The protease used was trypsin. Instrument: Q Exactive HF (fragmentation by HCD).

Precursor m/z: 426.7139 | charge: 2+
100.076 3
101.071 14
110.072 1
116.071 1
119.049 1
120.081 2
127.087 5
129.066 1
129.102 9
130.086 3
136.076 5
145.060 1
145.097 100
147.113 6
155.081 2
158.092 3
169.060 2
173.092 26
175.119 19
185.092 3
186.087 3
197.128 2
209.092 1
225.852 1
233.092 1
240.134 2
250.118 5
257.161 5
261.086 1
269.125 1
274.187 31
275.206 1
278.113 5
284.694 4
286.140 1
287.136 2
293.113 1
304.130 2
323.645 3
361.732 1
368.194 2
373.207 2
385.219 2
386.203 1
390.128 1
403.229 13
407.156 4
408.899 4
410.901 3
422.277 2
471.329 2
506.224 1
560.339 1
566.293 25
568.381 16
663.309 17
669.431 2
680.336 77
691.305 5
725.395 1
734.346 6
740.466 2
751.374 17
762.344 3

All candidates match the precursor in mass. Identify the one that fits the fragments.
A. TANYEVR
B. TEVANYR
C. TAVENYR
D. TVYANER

(A)

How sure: 0.99
Peaks accounted for: 175.119 (y1), 274.187 (y2), 403.229 (y3), 566.293 (y4), 680.336 (y5), 751.374 (y6), 173.092 (b2), 287.136 (b3), 158.092 (y1-NH3), 257.161 (y2-NH3), 385.219 (y3-H2O), 386.203 (y3-NH3), 663.309 (y5-NH3), 734.346 (y6-NH3), 155.081 (b2-H2O), 269.125 (b3-H2O), 145.097 (a2), 186.087 (internal-AN), 250.118 (internal-NY-CO), 278.113 (internal-NY), 293.113 (internal-YE), 407.156 (internal-NYE), 506.224 (internal-NYEV), 136.076 (imm Y)